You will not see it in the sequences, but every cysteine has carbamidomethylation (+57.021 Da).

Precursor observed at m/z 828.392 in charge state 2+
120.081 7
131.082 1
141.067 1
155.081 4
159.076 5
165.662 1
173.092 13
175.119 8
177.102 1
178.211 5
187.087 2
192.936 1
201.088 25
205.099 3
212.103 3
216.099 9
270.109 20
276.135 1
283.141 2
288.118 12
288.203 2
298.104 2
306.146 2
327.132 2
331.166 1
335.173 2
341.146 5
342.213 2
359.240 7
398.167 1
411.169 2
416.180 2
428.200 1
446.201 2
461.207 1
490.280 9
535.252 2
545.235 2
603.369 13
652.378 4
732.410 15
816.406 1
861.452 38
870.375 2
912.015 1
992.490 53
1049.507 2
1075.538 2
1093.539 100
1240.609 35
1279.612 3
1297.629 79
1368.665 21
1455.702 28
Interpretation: AESAGFTMEELMALR (high)
Formula: C70H114N18O24S2; Calculated mass: 1654.7695 Da; Share of listed intensity explained: 92%; Cleavages seen: 13 of 14; Species: Trichoplusia ni; Precursor neutral mass: 1654.769 Da
Matched peaks: immonium F 120.081, internal SA-CO 131.082, internal SA-H2O 141.067, internal SA 159.076, a_2 173.092, y_1 175.119, internal GF-CO 177.102, b_2 201.088, internal GF 205.099, internal SAG 216.099, b_3-H2O 270.109, internal AGF 276.135, b_3 288.118, y_2 288.203, internal GFT 306.146, b_4-H2O 341.146, y_3-NH3 342.213, y_3 359.240, b_5-H2O 398.167, b_5 416.180, y_4 490.280, b_6-H2O 545.235, y_5 603.369, y_6 732.410, y_7 861.452, y_8 992.490, y_9-H2O 1075.538, y_9 1093.539, y_10 1240.609, y_11-H2O 1279.612, y_11 1297.629, y_12 1368.665, y_13 1455.702

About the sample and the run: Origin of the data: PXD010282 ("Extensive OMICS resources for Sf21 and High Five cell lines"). Species listed for the study: Spodoptera frugiperda and Trichoplusia ni. Conditions of this sample: strain: High Five; material: cells; extract: tryptic peptides, high pH reversed-phase prefractionated; method: MaxQuant Andromeda peak list, HCD FTMS. The proteins underwent trypsin digestion. Fragments with a clear isotope pattern were recalculated as singly charged ions.